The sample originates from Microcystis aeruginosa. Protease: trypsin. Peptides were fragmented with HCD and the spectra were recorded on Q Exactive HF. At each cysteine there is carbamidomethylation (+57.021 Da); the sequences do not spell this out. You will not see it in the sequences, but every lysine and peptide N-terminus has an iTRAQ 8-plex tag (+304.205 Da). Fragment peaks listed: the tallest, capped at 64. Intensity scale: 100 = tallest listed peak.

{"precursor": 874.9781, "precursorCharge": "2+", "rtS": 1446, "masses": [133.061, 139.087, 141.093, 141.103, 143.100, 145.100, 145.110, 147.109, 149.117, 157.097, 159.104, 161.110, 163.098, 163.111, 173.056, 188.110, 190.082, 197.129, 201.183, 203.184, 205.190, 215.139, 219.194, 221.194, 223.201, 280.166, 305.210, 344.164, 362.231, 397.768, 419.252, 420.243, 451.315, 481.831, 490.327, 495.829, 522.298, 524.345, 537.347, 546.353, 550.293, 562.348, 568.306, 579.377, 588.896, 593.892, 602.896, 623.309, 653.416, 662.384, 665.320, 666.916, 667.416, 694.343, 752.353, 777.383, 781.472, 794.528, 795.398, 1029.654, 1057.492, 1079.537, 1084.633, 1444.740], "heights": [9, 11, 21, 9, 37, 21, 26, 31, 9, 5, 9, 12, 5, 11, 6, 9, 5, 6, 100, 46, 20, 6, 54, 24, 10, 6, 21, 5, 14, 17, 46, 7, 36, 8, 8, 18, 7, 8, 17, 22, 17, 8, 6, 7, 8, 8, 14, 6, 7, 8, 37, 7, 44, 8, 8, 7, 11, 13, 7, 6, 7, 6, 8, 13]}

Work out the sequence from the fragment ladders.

Precursor neutral mass is 1747.942 Da (m/z 874.9781, charge state 2+).

With water plus a proton (19.018) as the starting point, the y ladder from the C-terminus reads:
y1 451.315: +432.297 = K(+304.21)
y2 579.377: +128.062 = Q
y(n) 1084.633: +505.256 = residues not identified by this step
Last y ion to whole peptide (MH+): 664.32 = residues not identified by this step

The b ions, taken from the N-terminus, build up from a proton (1.007):
b1 419.252: +418.245 = N with the terminal +304.21
b2 550.293: +131.041 = M
b3 665.320: +115.027 = possibly D
b4 752.353: +87.033 = S
b(n) 1057.492: +305.139 = residues not identified by this step
What remains between the final b ion and the whole peptide (MH+, less water)? 673.45 = residues not identified by this step

b 1057.492 plus y 579.377 differs from the neutral mass plus two protons by 113.09 = L/I

Together the steps give NM[115.027 Da]S[305.139 Da]LQK, with each open stretch written as its mass. Leu and Ile weigh the same, so both are written L.

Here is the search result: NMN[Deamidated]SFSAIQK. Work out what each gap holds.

N[Deamidated] weighs 115.027, for the gap of 115.027.
FSA weighs 305.138, for the gap of 305.139.
The peptide's calculated mass is 1747.939 Da.

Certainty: confident, 99%
Annotated peaks: 305.210 cleaved tag; 419.252 b1; 451.315 y1; 522.298 a2; 550.293 b2; 562.348 y2-NH3; 579.377 y2; 665.320 b3; 752.353 b4; 1057.492 b7; 1084.633 y7